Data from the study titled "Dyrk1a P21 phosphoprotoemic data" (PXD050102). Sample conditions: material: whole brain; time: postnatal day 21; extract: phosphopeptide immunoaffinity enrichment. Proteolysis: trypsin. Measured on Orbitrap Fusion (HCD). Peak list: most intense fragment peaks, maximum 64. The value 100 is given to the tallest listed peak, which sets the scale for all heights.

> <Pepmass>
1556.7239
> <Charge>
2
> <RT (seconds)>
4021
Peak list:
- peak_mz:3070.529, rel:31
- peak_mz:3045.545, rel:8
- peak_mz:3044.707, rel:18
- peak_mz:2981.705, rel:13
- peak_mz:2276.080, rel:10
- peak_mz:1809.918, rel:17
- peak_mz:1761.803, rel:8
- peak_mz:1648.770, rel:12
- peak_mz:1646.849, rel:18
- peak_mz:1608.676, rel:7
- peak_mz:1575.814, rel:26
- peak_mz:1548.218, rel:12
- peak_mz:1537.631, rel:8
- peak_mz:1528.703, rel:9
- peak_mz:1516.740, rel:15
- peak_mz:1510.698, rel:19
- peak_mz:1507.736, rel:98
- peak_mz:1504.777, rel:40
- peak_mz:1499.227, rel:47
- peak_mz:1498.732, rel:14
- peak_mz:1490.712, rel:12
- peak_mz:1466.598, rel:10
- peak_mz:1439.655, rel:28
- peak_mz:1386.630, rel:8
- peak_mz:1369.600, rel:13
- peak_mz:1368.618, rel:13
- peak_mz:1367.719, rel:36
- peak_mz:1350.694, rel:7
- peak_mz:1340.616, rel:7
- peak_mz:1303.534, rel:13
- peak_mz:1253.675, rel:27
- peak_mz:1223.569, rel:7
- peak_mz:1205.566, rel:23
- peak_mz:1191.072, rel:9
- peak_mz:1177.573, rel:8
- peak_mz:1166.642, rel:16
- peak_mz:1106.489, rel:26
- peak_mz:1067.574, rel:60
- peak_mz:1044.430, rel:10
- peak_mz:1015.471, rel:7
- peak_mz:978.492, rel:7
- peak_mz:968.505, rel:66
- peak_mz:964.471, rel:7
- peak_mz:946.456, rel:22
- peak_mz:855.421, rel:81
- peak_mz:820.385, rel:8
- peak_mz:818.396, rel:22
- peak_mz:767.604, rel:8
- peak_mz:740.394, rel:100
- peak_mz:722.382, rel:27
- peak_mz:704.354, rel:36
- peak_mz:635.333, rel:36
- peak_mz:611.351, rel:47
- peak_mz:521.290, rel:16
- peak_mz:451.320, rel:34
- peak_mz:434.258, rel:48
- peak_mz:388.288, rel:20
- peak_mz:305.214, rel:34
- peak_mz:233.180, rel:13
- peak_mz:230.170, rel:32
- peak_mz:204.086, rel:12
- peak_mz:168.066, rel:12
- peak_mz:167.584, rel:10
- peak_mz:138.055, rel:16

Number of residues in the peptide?
Residue count: 21.

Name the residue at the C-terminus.
Lysine, i.e. K.

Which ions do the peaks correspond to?
305.214 -> tag ion, 434.258 -> b1, 451.320 -> y1, 521.290 -> b2, 611.351 -> y2, 635.333 -> b3, 704.354 -> b4-H3PO4, 722.382 -> y3-H2O, 740.394 -> y3, 818.396 -> b5-H3PO4, 855.421 -> y4, 946.456 -> b6-H3PO4, 968.505 -> y5, 1044.430 -> b6, 1067.574 -> y6, 1106.489 -> b7-H3PO4, 1166.642 -> y7, 1205.566 -> b8-H3PO4, 1253.675 -> y8, 1303.534 -> b8, 1350.694 -> y9-NH3, 1367.719 -> y9, 1368.618 -> b9-H3PO4, 1439.655 -> b10-H3PO4, 1466.598 -> b9, 1504.777 -> y10, 1507.736 -> parent-H3PO4++, 1510.698 -> b11-H3PO4, 1537.631 -> b10, 1548.218 -> parent-NH3++, 1575.814 -> y11, 1608.676 -> b11, 1646.849 -> y12, 1761.803 -> b13-H3PO4, 1809.918 -> y13

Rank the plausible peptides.
(+304.21)-ESNS(+79.97)NQC(+57.02)VYAAHNSVVIDEC(+57.02)K(+304.21) (99%)

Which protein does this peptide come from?
Excitatory amino acid transporter 2 (Slc1a2, P43006), residues 529 to 549; number of other genes with the same peptide: 1.